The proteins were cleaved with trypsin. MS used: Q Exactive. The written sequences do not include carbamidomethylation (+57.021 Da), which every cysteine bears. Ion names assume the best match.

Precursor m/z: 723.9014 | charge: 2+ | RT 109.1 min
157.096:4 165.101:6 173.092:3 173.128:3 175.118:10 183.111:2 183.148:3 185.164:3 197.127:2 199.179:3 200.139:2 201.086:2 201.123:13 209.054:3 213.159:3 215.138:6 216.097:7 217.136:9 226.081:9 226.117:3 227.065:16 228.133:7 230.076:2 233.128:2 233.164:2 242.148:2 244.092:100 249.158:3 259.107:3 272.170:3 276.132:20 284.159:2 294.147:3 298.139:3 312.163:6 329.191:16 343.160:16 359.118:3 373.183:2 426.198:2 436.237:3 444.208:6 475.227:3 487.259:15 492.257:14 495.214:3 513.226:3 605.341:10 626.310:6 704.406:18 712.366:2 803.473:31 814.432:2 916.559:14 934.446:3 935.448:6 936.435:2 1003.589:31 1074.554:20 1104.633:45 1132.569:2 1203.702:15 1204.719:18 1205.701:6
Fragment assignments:
mz,ion
173.128,internal VT-CO
175.118,y1
183.111,internal VT-H2O
185.164,internal IV-CO
200.139,internal QV-CO
201.123,internal VT
213.159,internal IV
216.097,a2
226.081,b2-H2O
227.065,b2-NH3
228.133,internal QV
244.092,b2
272.170,y2
312.163,y3-NH3
329.191,y3
343.160,b3
426.198,b4-H2O
444.208,b4
475.227,y4-NH3
492.257,y4
513.226,b5-H2O
605.341,y5
626.310,b6-H2O
704.406,y6
803.473,y7
916.559,y8
1003.589,y9
1104.633,y10
1203.702,y11
Rank 1: DQVTSIVVLYGPR - 0.99
Modifications: none
Elemental formula: C65H107N17O20
Theoretical neutral mass: 1445.7878 Da
Explained intensity: 70%
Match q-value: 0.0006
Observed mass: 1445.788 Da